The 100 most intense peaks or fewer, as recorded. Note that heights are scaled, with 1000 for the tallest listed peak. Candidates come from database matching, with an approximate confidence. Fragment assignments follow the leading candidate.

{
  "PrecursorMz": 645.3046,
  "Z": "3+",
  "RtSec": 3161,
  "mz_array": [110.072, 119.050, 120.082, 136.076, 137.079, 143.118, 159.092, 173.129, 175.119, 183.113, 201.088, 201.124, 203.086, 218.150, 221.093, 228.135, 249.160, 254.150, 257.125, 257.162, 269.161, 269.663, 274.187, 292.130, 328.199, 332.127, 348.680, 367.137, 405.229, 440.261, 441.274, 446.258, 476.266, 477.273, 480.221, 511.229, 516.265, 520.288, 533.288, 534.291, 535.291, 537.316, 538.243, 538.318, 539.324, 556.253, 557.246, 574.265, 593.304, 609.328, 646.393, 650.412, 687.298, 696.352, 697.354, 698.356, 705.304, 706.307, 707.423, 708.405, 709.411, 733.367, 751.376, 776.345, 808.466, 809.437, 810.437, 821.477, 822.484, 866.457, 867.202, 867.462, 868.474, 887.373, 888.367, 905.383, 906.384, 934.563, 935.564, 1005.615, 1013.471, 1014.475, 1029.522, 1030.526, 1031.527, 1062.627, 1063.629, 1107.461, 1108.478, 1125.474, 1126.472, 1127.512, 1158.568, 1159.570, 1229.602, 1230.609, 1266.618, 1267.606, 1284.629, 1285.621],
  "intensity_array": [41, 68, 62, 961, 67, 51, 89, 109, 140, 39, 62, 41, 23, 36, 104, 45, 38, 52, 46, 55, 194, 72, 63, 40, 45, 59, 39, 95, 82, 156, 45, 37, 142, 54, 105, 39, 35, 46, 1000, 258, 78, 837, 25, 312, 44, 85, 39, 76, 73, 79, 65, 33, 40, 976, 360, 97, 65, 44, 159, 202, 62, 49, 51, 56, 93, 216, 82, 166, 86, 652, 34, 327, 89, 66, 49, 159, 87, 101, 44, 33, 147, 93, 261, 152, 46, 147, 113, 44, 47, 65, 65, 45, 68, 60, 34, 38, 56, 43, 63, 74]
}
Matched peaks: 175.119 -> y1; 274.187 -> y2; 405.229 -> y3; 476.266 -> y4; 533.288 -> y5; 696.352 -> y6; 348.680 -> y6 2+; 809.437 -> y7; 866.457 -> y8; 1029.522 -> y9; 1158.568 -> y10; 1229.602 -> y11; 574.265 -> b6; 705.304 -> b7; 776.345 -> b8; 905.383 -> b9; 1125.474 -> b11; 257.162 -> y2-NH3; 516.265 -> y5-NH3; 556.253 -> b6-H2O; 687.298 -> b7-H2O; 887.373 -> b9-H2O; 1107.461 -> b11-H2O; 201.088 -> AE internal; 203.086 -> MA internal; 221.093 -> YG internal; 292.130 -> YGA internal; 332.127 -> MAE internal; 136.076 -> imm. Y; 159.092 -> imm. W; 137.079 -> imm. Y M+1; 477.273 -> y4 M+1; 534.291 -> y5 M+1; 535.291 -> y5 M+2; 697.354 -> y6 M+1; 698.356 -> y6 M+2; 706.307 -> b7 M+1; 810.437 -> y7 M+1; 867.462 -> y8 M+1; 906.384 -> b9 M+1; 1030.526 -> y9 M+1; 1031.527 -> y9 M+2; 1126.472 -> b11 M+1; 1159.570 -> y10 M+1; 1230.609 -> y11 M+1
Top hit: WGGSSVMAEYGLYGAMVR
Probability correct: 98%
Modifications: none | Calculated mass: 1932.8862 Da | Intensity explained: 60% | Protein match: Visual system homeobox 1 (VSX1, Q9NZR4) | Residues: 226-243 | Species: Homo sapiens | Measured neutral mass: 1932.892 Da | Residues whose order the peaks leave open: W1-V6

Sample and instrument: The sample derives from Homo sapiens. The peptides come from proteins digested with trypsin. The peptide ions were fragmented by HCD.